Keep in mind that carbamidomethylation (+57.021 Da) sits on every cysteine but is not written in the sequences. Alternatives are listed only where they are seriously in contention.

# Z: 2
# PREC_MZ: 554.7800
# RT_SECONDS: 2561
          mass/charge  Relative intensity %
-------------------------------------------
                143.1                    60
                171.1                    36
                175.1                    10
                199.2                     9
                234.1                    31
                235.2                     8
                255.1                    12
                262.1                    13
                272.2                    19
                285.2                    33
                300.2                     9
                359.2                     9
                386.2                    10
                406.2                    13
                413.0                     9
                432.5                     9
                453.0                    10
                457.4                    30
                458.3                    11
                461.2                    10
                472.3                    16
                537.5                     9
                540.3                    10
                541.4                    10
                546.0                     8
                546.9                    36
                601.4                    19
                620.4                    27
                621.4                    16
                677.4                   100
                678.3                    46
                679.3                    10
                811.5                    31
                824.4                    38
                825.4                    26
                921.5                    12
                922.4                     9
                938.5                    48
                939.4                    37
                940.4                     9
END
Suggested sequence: AVNFGYANPR
Probability correct: 99%
Chemical formula: C50H73N15O14 | Calculated mass: 1107.5461 Da | Mass error: -0.6 ppm | Matched intensity: 60% | Measured neutral mass: 1107.545 Da | Peptide ends: one end was not made by the enzyme
Ions assigned:
175.1 → y1
272.2 → y2
386.2 → y3
457.4 → y4
620.4 → y5
677.4 → y6
824.4 → y7
938.5 → y8
171.1 → b2
285.2 → b3
255.1 → y2-NH3
921.5 → y8-NH3
472.3 → b5-NH3
143.1 → a2
546.0 → prec-H2O^2
458.3 → y4 iso1
678.3 → y6 iso1
922.4 → y8-NH3 iso1

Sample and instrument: Proteins were cut into peptides with trypsin. Instrument: Orbitrap Fusion; fragmentation: HCD. Fragment tolerance: 0.5 m/z.